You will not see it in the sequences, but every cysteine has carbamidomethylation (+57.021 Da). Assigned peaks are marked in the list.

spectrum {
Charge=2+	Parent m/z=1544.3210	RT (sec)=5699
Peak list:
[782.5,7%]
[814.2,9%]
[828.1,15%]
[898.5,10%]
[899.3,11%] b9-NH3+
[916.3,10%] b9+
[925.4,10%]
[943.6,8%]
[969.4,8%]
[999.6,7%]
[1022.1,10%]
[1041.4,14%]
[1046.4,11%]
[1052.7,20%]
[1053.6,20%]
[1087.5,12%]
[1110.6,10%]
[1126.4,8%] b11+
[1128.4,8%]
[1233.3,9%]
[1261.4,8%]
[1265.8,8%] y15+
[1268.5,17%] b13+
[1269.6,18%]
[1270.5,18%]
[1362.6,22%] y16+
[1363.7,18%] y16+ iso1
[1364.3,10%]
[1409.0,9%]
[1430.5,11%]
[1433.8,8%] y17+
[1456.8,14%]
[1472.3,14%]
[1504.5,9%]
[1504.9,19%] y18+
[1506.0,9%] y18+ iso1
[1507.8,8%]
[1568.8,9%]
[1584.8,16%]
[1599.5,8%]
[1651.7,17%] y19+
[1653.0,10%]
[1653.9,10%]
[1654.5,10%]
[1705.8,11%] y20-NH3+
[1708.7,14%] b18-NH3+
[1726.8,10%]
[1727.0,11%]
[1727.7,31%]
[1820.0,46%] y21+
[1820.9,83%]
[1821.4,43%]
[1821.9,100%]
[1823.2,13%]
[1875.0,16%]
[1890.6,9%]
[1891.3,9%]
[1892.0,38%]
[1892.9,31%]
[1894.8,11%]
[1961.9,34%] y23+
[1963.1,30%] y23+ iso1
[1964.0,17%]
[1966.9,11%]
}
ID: AGTPQYVQAPIAAPAFAAPAAAAAAAAPVAAPSR (90%)
PTMs: none
Molecular formula: C140H219N39O40
Mass error: -0.9 ppm
Matched intensity: 26%
Bonds covered: 8 of 33
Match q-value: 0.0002
Protein: Biotin carboxyl carrier protein of acetyl-CoA carboxylase (HLI17_11185, A0A7Y2W5M7)
Neutral mass: 3086.627 Da

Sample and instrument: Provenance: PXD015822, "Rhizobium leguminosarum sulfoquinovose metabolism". The origin of the sample is Rhizobium cf. leguminosarum. Conditions of this sample: material: whole cell lysate; treatment: sulfoquinovose. Enzyme used for proteolysis: trypsin. Mass spectrometer: LTQ Orbitrap Elite. Fragmentation method: CID. MS2 resolution: low (0.5 m/z tolerance).